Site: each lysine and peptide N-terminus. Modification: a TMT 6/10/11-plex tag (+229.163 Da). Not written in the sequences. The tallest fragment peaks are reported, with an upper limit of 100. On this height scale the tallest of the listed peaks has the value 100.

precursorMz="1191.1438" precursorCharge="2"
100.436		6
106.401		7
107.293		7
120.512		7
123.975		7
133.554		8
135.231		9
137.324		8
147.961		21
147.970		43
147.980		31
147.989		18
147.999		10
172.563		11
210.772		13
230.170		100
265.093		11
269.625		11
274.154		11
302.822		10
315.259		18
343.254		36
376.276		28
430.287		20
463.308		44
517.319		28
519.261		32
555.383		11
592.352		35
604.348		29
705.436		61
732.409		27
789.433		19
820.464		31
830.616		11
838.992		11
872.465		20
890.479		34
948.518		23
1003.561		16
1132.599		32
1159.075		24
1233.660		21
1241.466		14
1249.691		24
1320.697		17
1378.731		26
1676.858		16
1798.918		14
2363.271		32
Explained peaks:
* 230.170 = tag ion
* 315.259 = a1
* 343.254 = b1
* 376.276 = y1
* 430.287 = b2
* 463.308 = y2
* 517.319 = b3
* 592.352 = y3
* 604.348 = b4
* 705.436 = y4
* 732.409 = b5
* 789.433 = b6
* 820.464 = y5
* 872.465 = b7-H2O
* 890.479 = b7
* 948.518 = y6
* 1003.561 = b8
* 1132.599 = b9
* 1233.660 = b10
* 1249.691 = y9
* 1320.697 = b11
* 1378.731 = y10
* 1676.858 = b14
Plausible peptides:
#1 LSSSQGTIETSLQDIESK (99%)
Mods: only the fixed ones
Backbone bonds with an ion: 17 of 17
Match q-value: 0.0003
Stretches of unproven order: none

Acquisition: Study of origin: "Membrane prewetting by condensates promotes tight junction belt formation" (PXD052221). The sample was prepared from Canis lupus familiaris. The digest was prepared with trypsin. Spectra from Orbitrap Fusion Lumos.